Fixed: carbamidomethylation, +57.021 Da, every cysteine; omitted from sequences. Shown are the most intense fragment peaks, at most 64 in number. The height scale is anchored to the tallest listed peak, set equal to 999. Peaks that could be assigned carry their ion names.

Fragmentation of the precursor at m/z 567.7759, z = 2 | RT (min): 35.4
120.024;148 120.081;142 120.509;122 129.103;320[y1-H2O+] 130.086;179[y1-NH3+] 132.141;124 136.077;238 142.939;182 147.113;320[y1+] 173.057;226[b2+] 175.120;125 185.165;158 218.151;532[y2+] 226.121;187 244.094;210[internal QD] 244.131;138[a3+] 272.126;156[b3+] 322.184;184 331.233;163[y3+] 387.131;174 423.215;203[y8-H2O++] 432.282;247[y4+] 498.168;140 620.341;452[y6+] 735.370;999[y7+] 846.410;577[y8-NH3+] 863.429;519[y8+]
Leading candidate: GDVQDGMTIAK
Confidence in the match: firm
Calculated monoisotopic mass: 1133.5387 Da
Matched intensity: 73%
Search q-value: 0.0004
Precursor neutral mass: 1133.537 Da
Specificity: one end was not made by the enzyme

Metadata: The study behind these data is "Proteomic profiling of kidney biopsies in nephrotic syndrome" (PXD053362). This sample is of Homo sapiens origin. Sample conditions: material: laser-microdissected kidney biopsy tissue (FFPE); clinical group: idiopathic nephrotic syndrome. Digestion: trypsin. Acquired on Orbitrap Exploris 480 with HCD.